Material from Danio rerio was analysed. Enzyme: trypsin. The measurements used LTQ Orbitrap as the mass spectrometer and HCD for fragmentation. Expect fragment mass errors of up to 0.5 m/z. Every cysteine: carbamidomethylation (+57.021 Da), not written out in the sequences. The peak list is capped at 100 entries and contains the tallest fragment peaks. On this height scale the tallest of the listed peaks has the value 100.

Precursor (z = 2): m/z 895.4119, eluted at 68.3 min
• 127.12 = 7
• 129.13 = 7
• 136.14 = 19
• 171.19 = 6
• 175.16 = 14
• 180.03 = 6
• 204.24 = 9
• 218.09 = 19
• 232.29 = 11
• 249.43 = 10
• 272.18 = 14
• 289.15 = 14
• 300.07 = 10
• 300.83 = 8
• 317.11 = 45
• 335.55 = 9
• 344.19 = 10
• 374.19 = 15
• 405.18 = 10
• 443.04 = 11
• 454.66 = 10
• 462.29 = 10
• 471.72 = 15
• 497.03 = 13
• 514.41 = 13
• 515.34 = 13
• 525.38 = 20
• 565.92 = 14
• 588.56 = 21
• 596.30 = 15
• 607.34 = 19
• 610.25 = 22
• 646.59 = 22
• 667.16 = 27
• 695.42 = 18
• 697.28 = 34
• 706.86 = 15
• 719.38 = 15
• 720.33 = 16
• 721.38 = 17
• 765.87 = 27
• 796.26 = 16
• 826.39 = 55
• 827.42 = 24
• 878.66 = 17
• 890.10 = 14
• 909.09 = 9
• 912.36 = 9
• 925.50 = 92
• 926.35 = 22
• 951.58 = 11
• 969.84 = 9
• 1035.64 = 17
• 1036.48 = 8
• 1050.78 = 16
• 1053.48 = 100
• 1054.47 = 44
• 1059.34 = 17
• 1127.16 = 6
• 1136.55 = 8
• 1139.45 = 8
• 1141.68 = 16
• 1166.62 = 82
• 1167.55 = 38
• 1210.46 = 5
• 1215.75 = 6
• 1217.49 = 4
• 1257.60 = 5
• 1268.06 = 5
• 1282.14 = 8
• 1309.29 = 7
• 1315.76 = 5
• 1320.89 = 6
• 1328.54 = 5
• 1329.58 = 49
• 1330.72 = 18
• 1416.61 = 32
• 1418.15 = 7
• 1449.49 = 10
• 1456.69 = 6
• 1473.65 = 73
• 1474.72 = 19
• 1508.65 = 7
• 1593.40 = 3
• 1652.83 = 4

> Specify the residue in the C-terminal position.
Arginine (R)

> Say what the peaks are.
mz,ion
136.14,imm(Y)
175.16,y1
218.09,b2
289.15,a3
300.07,b3-NH3
317.11,b3
374.19,b4
596.30,a6
610.25,y5
697.28,y6
719.38,b7-H2O
720.33,b7-NH3
826.39,y7
827.42,y7 isotope
925.50,y8
926.35,y8 isotope
1053.48,y9
1054.47,y9 isotope
1166.62,y10
1167.55,y10 isotope
1329.58,y11
1330.72,y11 isotope
1416.61,y12
1456.69,y13-NH3
1473.65,y13
1474.72,y13 isotope

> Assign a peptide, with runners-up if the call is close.
  CGVGSYIQVESTNYGR (confidence 99%)

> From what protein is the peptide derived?
Uncharacterized protein LOC449685 precursor (im:6908808, Q1RM63), residues 135 to 150.